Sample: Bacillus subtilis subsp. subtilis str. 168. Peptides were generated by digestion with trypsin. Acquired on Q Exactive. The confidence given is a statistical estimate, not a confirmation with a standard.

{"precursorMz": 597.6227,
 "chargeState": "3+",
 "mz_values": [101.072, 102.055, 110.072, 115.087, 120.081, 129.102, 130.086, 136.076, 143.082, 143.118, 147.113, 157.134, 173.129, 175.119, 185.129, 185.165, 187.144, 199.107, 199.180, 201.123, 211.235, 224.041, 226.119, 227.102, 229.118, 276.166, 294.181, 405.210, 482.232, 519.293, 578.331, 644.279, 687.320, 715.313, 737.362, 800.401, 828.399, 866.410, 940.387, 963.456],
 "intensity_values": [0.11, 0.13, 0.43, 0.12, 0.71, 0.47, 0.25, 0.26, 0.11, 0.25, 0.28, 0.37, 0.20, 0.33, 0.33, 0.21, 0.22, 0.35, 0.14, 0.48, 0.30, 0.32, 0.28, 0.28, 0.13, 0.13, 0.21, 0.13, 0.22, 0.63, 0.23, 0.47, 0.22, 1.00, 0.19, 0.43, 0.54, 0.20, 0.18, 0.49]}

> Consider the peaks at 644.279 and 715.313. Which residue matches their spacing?
Delta = 71.034; match: alanine (A) (residue mass 71.037).

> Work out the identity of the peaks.
imm(Q) = 101.072 | imm(E) = 102.055 | imm(F) = 120.081 | y1-H2O = 129.102 | y1-NH3 = 130.086 | y1 = 147.113 | internal AL-CO = 157.134 | internal AL = 185.129 | internal PE-CO = 199.107 | internal PQ = 226.119 | internal PE = 227.102 | y2 = 294.181 | y3-NH3 = 405.210 | y8^2 = 482.232 | y4 = 519.293 | b5 = 644.279 | a6 = 687.320 | b6 = 715.313 | y6 = 737.362 | a7 = 800.401 | b7 = 828.399 | y7 = 866.410 | y8 = 963.456

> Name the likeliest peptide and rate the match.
{"RWN[Deamidated]GEALPESMPQFK": "strong, 85%"}

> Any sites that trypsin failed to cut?
1 skipped, after R1.

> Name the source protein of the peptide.
NADH dehydrogenase-like protein YutJ (yutJ, O32117), residues 298 to 312.

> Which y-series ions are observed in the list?
y1, y2, y4, y6, y7 and y8.